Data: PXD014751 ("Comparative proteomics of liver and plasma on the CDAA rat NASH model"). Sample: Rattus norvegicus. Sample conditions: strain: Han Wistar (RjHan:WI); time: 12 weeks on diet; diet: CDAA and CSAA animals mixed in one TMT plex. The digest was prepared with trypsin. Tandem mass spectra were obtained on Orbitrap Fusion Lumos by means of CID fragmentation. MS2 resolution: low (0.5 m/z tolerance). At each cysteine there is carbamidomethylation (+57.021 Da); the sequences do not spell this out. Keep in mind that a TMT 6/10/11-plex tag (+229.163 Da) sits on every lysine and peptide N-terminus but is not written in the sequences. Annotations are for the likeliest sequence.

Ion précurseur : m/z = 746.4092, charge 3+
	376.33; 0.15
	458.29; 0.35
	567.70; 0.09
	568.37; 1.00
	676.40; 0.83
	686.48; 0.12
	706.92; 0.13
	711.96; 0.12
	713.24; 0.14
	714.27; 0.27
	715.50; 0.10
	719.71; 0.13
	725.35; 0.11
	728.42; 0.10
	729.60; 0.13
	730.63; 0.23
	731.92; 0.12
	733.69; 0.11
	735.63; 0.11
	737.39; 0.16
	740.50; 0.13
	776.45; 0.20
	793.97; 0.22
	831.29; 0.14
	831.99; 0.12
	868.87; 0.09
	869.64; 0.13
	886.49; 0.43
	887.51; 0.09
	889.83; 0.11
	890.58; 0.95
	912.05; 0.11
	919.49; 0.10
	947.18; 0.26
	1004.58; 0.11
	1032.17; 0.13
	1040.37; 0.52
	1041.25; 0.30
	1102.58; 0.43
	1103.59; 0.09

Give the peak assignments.
458.29 y4, 686.48 y6, 886.49 y8, 1102.58 y10, 912.05 y14^2+, 919.49 b4, 568.37 b6^2+, 676.40 b8^2+, 711.96 b9^2+, 776.45 b10^2+, 890.58 b12^2+, 947.18 b13^2+, 1032.17 b15^2+, 740.50 precursor-H2O^3+, 887.51 y8 M+1, 1103.59 y10 M+1

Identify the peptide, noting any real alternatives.
NAFKTDTDAELDLIGR
Confidence in the match: 99%

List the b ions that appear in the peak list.
b4, b6, b8, b9, b10, b12, b13 and b15.